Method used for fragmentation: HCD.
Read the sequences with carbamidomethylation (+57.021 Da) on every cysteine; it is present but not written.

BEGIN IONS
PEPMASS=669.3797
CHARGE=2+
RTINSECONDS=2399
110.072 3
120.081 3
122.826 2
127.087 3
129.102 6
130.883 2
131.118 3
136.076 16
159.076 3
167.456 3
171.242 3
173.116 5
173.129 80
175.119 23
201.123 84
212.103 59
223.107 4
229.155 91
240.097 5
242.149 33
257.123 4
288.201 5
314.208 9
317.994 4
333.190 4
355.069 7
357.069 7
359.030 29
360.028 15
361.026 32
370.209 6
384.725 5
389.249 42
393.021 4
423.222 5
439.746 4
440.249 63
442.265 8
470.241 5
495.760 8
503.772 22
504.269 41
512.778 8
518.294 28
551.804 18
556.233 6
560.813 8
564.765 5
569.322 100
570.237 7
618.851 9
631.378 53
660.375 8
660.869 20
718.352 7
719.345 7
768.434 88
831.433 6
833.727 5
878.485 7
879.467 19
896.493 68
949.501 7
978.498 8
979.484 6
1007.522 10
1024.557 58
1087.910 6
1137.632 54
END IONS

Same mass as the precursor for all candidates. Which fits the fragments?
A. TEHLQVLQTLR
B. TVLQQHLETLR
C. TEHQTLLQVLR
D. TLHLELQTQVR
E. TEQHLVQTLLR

TVLQQHLETLR, labeled B. Matched b and y ions stand at 5 for A, 17 for B, 3 for C, 2 for D and 3 for E.

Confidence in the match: very strong, 99%
Annotated peaks: 569.32 y9²⁺, 768.43 y6, 201.12 b2, 173.13 a2, 896.49 y7, 1024.56 y8, 1137.63 y9, 631.38 y5, 389.25 y3, 504.27 y8-NH3²⁺, 242.15 int(LQ), 518.29 y4, 175.12 y1, 503.77 y8-H2O²⁺, 660.87 p-NH3²⁺, 879.47 y7-NH3, 1007.52 y8-NH3, 314.21 b3, 618.85 y10²⁺, 512.78 y8²⁺, 560.81 y9-NH3²⁺, 660.38 p-H2O²⁺, 442.27 b4, 878.49 y7-H2O, 949.50 b8, 370.21 int(LQQ), 384.73 y6²⁺, 288.20 y2, 439.75 y7-H2O²⁺, 257.12 int(QQ), 110.07 Imm-H